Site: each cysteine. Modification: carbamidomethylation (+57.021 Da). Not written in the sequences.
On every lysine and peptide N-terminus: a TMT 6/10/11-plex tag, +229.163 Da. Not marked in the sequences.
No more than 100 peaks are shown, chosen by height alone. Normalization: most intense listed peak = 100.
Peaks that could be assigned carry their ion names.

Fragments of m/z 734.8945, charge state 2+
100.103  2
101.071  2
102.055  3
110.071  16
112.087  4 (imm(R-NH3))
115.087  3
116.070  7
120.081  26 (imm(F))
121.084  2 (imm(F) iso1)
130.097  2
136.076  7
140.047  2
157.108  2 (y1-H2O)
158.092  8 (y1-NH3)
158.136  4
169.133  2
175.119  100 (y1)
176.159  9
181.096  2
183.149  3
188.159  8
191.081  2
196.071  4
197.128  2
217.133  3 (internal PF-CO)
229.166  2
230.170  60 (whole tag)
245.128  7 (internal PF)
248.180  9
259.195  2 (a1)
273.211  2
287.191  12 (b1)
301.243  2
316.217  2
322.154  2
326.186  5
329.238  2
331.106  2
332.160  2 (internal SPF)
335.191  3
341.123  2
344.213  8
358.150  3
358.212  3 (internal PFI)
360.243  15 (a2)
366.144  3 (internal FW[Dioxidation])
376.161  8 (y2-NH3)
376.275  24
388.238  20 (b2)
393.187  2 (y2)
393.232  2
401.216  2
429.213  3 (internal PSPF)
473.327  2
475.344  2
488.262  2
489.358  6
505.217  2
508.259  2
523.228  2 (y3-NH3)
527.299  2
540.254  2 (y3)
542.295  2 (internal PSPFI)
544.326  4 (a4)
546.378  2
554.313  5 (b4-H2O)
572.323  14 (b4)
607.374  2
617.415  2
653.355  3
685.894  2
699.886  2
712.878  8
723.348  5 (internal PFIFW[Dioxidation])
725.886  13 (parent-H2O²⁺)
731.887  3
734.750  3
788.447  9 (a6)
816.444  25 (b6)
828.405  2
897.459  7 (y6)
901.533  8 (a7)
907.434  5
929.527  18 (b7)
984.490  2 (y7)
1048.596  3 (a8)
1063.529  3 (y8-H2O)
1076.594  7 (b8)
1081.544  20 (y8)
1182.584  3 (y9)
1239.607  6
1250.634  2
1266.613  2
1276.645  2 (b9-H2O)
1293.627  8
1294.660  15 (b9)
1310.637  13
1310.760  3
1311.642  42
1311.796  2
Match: GTPSPFIFW[Dioxidation]R
Posterior probability: 0.90
PTMs: dioxidation on W9; Molecular formula: C68[13C]4H102N15[15N]O17; Calculated mass: 1467.7713 Da; Mass error: +2.1 ppm; Matched intensity: 62%; Cleavages seen: 8 of 9; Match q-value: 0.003; Species: Nematostella vectensis; Measured neutral mass: 1467.774 Da

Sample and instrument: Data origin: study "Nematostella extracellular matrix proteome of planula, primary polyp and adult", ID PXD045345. Sample species: Nematostella vectensis. Conditions of this sample: material: decellularized mesoglea (extracellular matrix). Digestion protease: trypsin. Measured on Q Exactive.